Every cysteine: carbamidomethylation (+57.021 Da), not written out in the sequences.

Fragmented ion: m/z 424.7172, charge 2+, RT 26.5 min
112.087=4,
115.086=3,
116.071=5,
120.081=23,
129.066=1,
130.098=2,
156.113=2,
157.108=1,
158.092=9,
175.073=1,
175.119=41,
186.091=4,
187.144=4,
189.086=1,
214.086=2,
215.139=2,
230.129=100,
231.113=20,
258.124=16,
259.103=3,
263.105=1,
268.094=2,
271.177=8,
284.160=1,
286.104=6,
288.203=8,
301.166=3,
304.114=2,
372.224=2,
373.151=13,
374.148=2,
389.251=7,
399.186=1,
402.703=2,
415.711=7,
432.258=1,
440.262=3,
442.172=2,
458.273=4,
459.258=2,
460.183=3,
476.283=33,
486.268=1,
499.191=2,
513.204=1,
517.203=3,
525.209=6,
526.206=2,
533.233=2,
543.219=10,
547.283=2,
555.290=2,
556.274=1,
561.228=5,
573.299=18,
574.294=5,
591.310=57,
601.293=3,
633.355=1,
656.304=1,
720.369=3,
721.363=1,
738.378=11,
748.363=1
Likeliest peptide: AWESSLR
Probability correct: 0.75
Could also be: none found
Fragment assignments: 175.12 = y_1, 288.20 = y_2, 591.31 = y_5, 258.12 = b_2, 561.23 = b_5, 157.11 = y_1-H2O, 158.09 = y_1-NH3, 271.18 = y_2-NH3, 573.30 = y_5-H2O, 543.22 = b_5-H2O, 656.30 = b_6-H2O, 230.13 = a_2, 533.23 = a_5, 415.71 = precursor-H2O^2, 175.07 = int(SS), 286.10 = int(ESS-H2O), 304.11 = int(ESS), 112.09 = imm. R-NH3

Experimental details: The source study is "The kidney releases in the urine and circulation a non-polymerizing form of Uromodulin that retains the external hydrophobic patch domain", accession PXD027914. organism=Homo sapiens. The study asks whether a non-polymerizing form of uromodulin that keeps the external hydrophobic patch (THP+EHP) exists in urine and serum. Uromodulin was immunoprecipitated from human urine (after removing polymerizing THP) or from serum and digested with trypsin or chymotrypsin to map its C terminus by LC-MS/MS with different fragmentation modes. Sample details: material: urine; method: Orbitrap Exploris 480, FAIMS 3 compensation voltages, 180 min gradient. enzyme=trypsin. Which fragmentation method? HCD.